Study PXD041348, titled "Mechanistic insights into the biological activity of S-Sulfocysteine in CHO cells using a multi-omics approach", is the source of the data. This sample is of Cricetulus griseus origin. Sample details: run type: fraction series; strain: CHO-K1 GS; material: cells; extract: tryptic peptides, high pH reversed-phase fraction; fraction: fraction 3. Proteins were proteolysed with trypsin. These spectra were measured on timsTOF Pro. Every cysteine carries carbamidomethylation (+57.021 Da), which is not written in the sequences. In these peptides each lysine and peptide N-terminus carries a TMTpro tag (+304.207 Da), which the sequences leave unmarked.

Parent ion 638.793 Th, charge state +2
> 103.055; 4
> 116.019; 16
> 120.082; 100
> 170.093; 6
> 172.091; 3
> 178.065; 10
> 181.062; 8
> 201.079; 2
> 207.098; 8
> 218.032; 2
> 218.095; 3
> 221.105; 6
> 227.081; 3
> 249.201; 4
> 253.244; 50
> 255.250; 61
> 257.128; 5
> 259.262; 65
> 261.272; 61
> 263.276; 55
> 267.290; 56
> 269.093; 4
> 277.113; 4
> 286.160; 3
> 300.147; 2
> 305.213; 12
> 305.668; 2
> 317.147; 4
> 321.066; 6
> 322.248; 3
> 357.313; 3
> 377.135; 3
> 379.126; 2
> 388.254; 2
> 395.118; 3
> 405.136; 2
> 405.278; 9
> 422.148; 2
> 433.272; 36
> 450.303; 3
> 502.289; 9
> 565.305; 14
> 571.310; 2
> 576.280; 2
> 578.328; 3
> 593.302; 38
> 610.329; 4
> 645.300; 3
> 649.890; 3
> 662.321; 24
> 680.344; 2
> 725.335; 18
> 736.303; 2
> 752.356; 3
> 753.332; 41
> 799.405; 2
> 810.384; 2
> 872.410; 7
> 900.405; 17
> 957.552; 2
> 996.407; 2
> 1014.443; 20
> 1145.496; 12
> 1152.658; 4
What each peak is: 120.082: immonium F, 305.213: cleaved tag, 405.278: a1, 422.148: int(CFN), 433.272: b1, 565.305: a2, 576.280: b2-NH3, 593.302: b2, 725.335: a3, 736.303: b3-NH3, 753.332: b3, 872.410: a4, 900.405: b4, 1014.443: b5
Peptide call: QCCFNML (0.95)
Chemical formula: C47[13C]7H86N12[15N]2O15S3
Monoisotopic mass: 1275.5735 Da
Neutral mass: 1275.571 Da
Peptide ends: one end was not made by the enzyme
Residues the ladder does not order: M6-L7